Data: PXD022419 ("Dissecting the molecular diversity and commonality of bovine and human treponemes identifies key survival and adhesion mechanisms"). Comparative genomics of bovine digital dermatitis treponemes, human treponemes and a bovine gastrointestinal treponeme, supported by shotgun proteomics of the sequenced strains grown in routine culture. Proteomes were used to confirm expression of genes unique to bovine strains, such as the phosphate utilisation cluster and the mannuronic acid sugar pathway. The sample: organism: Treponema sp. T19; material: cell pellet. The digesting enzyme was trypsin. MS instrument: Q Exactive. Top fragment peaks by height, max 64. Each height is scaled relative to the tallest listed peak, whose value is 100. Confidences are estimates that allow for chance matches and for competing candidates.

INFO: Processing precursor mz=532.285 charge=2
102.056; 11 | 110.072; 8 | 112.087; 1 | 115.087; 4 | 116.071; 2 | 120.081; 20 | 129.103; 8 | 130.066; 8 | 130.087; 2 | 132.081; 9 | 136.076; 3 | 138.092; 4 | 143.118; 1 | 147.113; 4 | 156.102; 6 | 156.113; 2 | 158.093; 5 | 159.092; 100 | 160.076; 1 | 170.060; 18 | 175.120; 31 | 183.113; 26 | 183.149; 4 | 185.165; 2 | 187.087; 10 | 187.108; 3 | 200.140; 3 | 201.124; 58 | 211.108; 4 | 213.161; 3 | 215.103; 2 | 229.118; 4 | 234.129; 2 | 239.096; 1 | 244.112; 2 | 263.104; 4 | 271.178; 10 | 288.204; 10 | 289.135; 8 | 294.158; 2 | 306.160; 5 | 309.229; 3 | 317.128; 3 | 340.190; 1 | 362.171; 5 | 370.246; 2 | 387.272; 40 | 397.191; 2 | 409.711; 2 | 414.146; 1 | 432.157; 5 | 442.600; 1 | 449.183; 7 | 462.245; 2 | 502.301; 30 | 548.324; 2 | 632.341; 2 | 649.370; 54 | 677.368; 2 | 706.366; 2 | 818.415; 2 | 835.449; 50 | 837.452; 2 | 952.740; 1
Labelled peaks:
y1+ +R: 175.120
y2+ +L: 288.204
y3+ +V: 387.272
y4+ +D: 502.301
y5+ +F: 649.370
y6+ +W: 835.449
b2+ +EV: 229.118
y1-NH3+: 158.093
y2-NH3+: 271.178
y3-NH3+: 370.246
y5-NH3+: 632.341
y6-NH3+: 818.415
y6-NH3++: 409.711
b2-H2O+: 211.108
b3-H2O+: 397.191
a1+: 102.056
a2+: 201.124
VL-CO internal: 185.165
DV-CO internal: 187.108
VL internal: 213.161
DV internal: 215.103
FD internal: 263.104
FDV internal: 362.171
WFD internal: 449.183
imm R-NH3: 112.087
imm F: 120.081
imm W: 159.092
Candidates, best first: {"EVWFDVLR": "99%"}
Modified residues: none; Molecular formula: C51H74N12O13; Matched intensity: 73%; Cleavages seen: 6 of 7; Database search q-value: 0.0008; Observed mass: 1062.555 Da; Residues whose order the peaks leave open: E1-V2